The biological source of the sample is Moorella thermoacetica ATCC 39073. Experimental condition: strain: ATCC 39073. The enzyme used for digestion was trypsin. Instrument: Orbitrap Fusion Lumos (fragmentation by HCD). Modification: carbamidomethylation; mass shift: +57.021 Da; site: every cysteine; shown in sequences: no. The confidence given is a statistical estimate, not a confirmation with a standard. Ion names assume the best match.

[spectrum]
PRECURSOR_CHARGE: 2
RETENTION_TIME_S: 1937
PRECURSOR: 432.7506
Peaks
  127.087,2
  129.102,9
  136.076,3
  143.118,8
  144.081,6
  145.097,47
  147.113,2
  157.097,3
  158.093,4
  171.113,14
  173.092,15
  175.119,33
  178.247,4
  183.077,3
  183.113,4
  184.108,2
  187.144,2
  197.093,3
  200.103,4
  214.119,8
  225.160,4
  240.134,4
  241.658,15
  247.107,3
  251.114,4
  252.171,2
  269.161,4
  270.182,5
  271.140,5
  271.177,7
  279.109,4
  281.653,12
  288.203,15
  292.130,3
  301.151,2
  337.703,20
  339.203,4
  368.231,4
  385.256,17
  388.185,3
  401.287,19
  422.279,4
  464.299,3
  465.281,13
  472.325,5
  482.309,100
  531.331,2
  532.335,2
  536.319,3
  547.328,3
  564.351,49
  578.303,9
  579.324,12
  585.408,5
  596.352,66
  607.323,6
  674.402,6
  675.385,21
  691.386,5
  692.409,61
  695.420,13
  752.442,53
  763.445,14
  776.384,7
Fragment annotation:
175.119	y1 +R
288.203	y2 +L
401.287	y3 +L
564.351	y4 +Y
692.409	y5 +Q
763.445	y6 +A
173.092	b2 +TA
301.151	b3 +Q
158.093	y1-NH3
271.177	y2-NH3
547.328	y4-NH3
675.385	y5-NH3
145.097	a2
136.076	immonium Y
Rank 1: TAQYLLR
Match probability: 99%
Calculated monoisotopic mass: 863.4865 Da; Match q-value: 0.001; Precursor neutral mass: 863.487 Da; Termini: one end was not made by the enzyme; Order not shown by the fragments: none